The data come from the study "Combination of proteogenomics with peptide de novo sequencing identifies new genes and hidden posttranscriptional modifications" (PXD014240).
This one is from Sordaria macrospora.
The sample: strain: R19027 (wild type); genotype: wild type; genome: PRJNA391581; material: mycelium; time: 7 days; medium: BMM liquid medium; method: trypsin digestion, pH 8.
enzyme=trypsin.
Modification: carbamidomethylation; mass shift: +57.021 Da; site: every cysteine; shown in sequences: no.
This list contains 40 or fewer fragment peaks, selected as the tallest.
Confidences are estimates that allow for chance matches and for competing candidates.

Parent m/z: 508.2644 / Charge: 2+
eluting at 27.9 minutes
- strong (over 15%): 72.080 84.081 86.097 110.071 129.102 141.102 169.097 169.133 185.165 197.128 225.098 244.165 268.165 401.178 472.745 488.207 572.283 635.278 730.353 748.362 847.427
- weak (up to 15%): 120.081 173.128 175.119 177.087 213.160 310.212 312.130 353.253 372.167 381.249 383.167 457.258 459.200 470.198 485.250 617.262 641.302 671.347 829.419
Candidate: APVIFSHSSA
Estimated confidence: very strong
Chemical formula: C46H70N12O14; Calculated mass: 1014.5134 Da; Error: +0.8 ppm; Share of listed intensity explained: 88%; Cleavages seen: 7 of 9; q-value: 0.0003; Protein: Dipeptidase (SMACR_06589, A0A8S8ZTT7); Residues: 336-345; Species: Sordaria macrospora; Cleavage: one end was not made by the enzyme
Explained peaks: y2 177.09, y4 401.18, y5 488.21, y6 635.28, y7 748.36, y8 847.43, y9^2 472.75, b2 169.10, b3 268.17, b4 381.25, y4-H2O 383.17, y5-H2O 470.20, y6-H2O 617.26, y7-H2O 730.35, y8-H2O 829.42, a2 141.10, a4 353.25, internal-PV-CO 169.13, internal-VI-CO 185.17, internal-PV 197.13, internal-VI 213.16, internal-SH 225.10, internal-PVI 310.21, internal-SHS 312.13, internal-FSH 372.17, internal-FSHS 459.20, internal-IFSH 485.25, imm(V) 72.08, imm(L/I) 86.10, imm(H) 110.07, imm(F) 120.08